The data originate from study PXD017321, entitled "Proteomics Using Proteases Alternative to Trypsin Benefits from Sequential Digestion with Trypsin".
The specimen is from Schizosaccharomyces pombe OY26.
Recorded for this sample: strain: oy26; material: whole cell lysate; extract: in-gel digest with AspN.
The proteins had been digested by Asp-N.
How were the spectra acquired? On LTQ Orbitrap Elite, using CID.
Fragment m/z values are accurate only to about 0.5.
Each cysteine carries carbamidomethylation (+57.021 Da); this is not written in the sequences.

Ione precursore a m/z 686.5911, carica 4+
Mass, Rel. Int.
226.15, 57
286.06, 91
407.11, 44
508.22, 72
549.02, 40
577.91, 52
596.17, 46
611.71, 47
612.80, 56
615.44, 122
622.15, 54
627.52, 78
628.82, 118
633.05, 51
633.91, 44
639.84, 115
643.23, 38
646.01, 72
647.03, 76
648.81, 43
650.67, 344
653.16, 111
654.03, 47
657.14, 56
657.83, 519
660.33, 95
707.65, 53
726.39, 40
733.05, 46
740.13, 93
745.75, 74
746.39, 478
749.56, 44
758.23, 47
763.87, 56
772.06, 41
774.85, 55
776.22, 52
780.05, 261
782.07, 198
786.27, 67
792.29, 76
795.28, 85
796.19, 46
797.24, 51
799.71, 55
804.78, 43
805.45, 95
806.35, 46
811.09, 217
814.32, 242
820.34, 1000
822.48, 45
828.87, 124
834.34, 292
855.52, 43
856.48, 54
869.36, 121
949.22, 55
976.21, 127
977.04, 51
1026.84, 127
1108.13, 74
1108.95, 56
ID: DKYTPDKANEAEKVFGANDRAHPAV (prob. 99%)
Molecular formula: C119H183N35O40
Theoretical neutral mass: 2742.3362 Da
Mass error: -0.3 ppm
Explained intensity: 35%
Bond coverage: 9 of 24
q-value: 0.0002
From protein: Sulfate adenylyltransferase (sua1, P78937)
Location: 116-140
Species: Schizosaccharomyces pombe
Observed mass: 2742.335 Da
Stretches of unproven order: D1-K2, P5-K13, G16-N18, R20-H22, P23-V25
Peak identities: 226.15 (b2-H2O); 286.06 (y3); 407.11 (b3); 508.22 (b4); 627.52 (y12²⁺); 650.67 (y6); 660.33 (b18³⁺); 780.05 (y22³⁺); 795.28 (b14²⁺); 820.34 (b22³⁺); 834.34 (y23³⁺); 869.36 (b15²⁺)